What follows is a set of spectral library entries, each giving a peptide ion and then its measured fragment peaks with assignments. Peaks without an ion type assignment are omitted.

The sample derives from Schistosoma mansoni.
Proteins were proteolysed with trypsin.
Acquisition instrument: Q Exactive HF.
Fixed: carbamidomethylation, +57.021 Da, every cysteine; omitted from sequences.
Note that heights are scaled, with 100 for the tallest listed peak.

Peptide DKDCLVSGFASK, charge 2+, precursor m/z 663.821
120.081 26 immonium F
129.102 98 y1-H2O
130.086 17 y1-NH3
147.112 23 y1
216.135 10 a2
226.118 40 b2-H2O
234.145 35 y2
244.128 17 b2
276.065 10 internal DC
292.130 9 internal SGF
305.181 25 y3
341.145 10 b3-H2O
359.155 25 b3
363.167 10 internal SGFA
389.148 14 internal DCL
452.250 11 y4
509.272 23 y5
578.293 5 y6-H2O
596.302 100 y6
604.274 6 a5
632.270 12 b5
695.372 67 y7
731.340 10 b6
808.452 33 y8
968.486 66 y9
1022.457 6 b9
1083.511 93 y10
Match confidence: near certain

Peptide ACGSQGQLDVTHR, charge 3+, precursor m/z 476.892
101.071 22 immonium Q
110.071 7 immonium H
175.118 53 y1
186.087 8 internal QG
204.080 13 a2
232.074 11 b2
312.178 7 y2
413.224 45 y3
512.293 65 y4
627.320 100 y5
740.404 75 y6
868.465 9 y7
908.460 11 y8-NH3
925.484 46 y8
Match confidence: near certain

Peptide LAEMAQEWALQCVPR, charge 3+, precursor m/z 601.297
157.133 18 a2
159.091 100 immonium W
175.119 28 y1
185.128 20 b2
255.146 18 y2-NH3
272.171 38 y2
371.239 16 y3
531.270 55 y4
642.308 16 y5-NH3
659.328 92 y5
772.412 68 y6
843.453 89 y7
Match confidence: near certain